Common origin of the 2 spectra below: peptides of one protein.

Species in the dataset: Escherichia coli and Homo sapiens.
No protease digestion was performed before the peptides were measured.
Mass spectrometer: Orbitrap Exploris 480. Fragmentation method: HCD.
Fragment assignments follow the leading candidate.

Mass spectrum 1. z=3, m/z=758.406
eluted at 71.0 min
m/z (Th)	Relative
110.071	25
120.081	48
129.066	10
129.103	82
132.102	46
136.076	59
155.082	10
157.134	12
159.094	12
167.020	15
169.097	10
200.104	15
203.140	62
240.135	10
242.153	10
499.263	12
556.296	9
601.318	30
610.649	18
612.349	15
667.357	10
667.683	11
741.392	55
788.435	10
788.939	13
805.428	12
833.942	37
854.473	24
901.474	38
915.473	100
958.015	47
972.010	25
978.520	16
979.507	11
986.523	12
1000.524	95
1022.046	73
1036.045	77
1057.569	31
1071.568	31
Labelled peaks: 120.081 [Imm-F], 129.066 [internal GA], 132.102 [y1], 136.076 [Imm-Y], 200.104 [internal GAA], 203.140 [y2], 556.296 [y10^2], 741.392 [b11^2], 805.428 [b12^2], 833.942 [b13^2], 915.473 [b14^2], 972.010 [b15^2], 1000.524 [b16^2], 1036.045 [b17^2], 1071.568 [b18^2]
Candidate: NRMLKQMLFRYQGYIGAAL (prob. 0.99)

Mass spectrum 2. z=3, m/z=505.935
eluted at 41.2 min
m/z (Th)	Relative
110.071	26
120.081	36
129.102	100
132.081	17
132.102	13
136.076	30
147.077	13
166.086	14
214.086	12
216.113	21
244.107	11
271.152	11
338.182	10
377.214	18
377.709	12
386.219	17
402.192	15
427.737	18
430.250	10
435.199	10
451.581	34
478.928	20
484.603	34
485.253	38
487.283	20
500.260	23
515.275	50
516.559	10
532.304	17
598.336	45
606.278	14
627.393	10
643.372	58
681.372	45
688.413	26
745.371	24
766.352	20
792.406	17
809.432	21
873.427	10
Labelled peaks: 120.081 [Imm-F], 136.076 [Imm-Y], 271.152 [b2], 338.182 [y2], 377.214 [b6-18^2], 377.709 [b6-17^2], 386.219 [b6^2], 402.192 [b3], 484.603 [precursor-64^3], 485.253 [y3], 487.283 [a4], 500.260 [precursor-17^3], 515.275 [b4], 598.336 [y4], 643.372 [b5], 681.372 [y5-64], 745.371 [y5], 809.432 [y6-64], 873.427 [y6]
Candidate: NRMLKQM(ox)LFRY (prob. 0.99)

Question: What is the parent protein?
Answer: Proteasome subunit beta type-7 (PSMB7, Q99436, Homo sapiens).

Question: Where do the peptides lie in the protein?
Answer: NRMLKQMLFRY (123-133), NRMLKQMLFRYQGYIGAAL (123-141).

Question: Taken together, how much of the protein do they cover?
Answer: The sequence coverage is 19 of 277 residues, equal to 7%.